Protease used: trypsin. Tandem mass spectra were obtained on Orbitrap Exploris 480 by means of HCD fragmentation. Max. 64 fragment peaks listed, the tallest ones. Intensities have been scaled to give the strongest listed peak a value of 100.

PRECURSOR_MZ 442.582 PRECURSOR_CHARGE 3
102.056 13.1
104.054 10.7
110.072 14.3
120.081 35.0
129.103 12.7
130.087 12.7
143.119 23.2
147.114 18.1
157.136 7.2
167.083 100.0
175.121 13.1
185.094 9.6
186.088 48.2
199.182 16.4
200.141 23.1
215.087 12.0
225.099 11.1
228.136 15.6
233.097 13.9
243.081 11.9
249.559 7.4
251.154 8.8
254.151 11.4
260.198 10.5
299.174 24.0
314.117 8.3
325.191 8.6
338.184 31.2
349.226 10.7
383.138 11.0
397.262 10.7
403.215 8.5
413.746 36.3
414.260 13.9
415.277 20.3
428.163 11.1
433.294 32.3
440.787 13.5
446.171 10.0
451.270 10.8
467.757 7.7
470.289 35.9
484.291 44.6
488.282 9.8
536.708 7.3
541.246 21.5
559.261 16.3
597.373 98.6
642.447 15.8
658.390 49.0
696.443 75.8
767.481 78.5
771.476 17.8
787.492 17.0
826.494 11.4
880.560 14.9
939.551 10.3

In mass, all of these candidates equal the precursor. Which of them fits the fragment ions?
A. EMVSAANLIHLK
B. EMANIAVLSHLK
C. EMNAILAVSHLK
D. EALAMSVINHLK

The peptide is EMANIAVLSHLK (B). Series b and y, matched ions: 3 for A, 11 for B, 9 for C and 3 for D.

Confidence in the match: confident
Ions assigned: 147.114 (y1), 260.198 (y2), 397.262 (y3), 484.291 (y4), 597.373 (y5), 696.443 (y6), 767.481 (y7), 880.560 (y8), 440.787 (y8^2+), 446.171 (b4), 559.261 (b5), 129.103 (y1-H2O), 130.087 (y1-NH3), 243.081 (b2-H2O), 314.117 (b3-H2O), 428.163 (b4-H2O), 541.246 (b5-H2O), 102.056 (a1), 233.097 (a2), 186.088 (internal-AN), 200.141 (internal-NI-CO), 225.099 (internal-SH), 228.136 (internal-NI), 251.154 (internal-HL), 299.174 (internal-ANI), 338.184 (internal-LSH), 451.270 (internal-LSHL), 104.054 (M immonium), 110.072 (H immonium)